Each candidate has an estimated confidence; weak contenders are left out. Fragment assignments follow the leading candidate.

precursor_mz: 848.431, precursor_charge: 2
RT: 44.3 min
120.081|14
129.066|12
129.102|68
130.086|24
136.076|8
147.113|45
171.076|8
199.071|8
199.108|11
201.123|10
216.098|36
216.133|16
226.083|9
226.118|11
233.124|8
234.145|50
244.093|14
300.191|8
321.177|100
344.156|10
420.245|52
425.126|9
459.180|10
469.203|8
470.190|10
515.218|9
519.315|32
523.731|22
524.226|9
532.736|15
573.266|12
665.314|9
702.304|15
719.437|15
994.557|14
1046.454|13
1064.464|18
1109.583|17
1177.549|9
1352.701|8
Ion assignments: 147.113 -> y1 +K; 234.145 -> y2 +S; 321.177 -> y3 +S; 420.245 -> y4 +V; 519.315 -> y5 +V; 994.557 -> y9; 1109.583 -> y10 +D; 1352.701 -> y12 +DK; 216.098 -> b2 +TN; 344.156 -> b3 +Q; 459.180 -> b4 +D; 702.304 -> b6 +KD; 1064.464 -> b9 +FQS; 532.736 -> b9++; 1177.549 -> b10 +I; 129.102 -> y1-H2O; 130.086 -> y1-NH3; 216.133 -> y2-H2O; 199.071 -> b2-NH3; 1046.454 -> b9-H2O; 523.731 -> b9-H2O++; 524.226 -> b9-NH3++; 201.123 -> internal-SI; 244.093 -> internal-QD; 300.191 -> internal-SIV; 120.081 -> F immonium
Top candidate: TNQDKDFQSIVVSSK
Conf.: confident
PTMs: none; Calculated mass: 1694.8475 Da; Source protein: Lipoprotein (TDE_0626, Q73Q18); Location: 456-470; Organism: Treponema denticola

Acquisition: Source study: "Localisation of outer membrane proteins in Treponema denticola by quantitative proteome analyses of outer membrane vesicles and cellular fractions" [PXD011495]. The specimen is from Treponema denticola ATCC 35405. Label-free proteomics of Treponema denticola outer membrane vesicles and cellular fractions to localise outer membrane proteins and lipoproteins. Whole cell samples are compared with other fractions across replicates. The sample: strain: ATCC 35405. Peptides were produced with trypsin as the protease. Measured on Q Exactive.